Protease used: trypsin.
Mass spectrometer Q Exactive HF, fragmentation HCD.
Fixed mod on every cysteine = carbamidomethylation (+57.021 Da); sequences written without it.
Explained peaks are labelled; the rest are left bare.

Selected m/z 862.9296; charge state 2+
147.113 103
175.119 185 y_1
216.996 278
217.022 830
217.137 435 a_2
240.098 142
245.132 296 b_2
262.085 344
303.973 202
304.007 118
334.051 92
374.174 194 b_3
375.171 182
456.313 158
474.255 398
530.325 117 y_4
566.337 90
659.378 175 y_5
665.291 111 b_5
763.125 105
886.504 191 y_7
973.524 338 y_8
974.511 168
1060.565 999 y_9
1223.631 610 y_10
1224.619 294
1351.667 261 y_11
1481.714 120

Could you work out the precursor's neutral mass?
The neutral mass is 1723.845 Da, from (m/z − 1.00728) × 2.

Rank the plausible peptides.
1. MLEQYSSNLEELIR	very high, 99%

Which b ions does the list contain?
b2, b3 and b5.

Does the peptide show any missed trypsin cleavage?
Zero.